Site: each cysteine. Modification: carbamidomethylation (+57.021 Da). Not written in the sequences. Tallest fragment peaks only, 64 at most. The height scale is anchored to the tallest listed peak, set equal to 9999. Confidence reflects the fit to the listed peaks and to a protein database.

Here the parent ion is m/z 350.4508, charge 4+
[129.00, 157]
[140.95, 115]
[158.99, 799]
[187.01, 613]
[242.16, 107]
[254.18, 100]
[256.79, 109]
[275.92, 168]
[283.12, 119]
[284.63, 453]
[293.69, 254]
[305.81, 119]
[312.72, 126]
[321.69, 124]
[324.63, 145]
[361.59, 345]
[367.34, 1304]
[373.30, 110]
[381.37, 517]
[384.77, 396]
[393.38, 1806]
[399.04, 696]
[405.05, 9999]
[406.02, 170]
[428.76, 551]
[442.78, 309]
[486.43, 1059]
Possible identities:
  DALKSVNSRVPGR, 90%
Mods: none; Calculated mass: 1397.7739 Da; Error: +0.1 ppm; Matched intensity: 79%; Bonds covered: 5 of 12; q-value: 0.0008; From protein: 3-hydroxy-3-methylglutaryl-coenzyme A reductase (hmg1, Q10283); Residues: 1041-1053; Measured neutral mass: 1397.774 Da
What each peak is: 393.38 [y7^2+], 442.78 [y8^2+ +V], 367.34 [y10^3+ +KS], 405.05 [y11^3+ +L], 428.76 [y12^3+ +A], 187.01 [b2 +DA], 158.99 [a2], 486.43 [y9^2+ or b9^2+]

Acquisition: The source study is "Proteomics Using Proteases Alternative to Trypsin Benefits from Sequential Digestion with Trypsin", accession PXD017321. The sample originates from Schizosaccharomyces pombe OY26. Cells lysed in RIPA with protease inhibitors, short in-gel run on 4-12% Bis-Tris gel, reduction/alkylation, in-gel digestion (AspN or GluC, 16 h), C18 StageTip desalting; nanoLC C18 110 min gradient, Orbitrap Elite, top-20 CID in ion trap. Conditions of this sample: strain: oy26; material: whole cell lysate; extract: in-gel digest with AspN. Protein cleavage by Asp-N. The peptide ions were fragmented by CID; the mass spectrometer was LTQ Orbitrap Elite. MS2 resolution: low (0.5 m/z tolerance).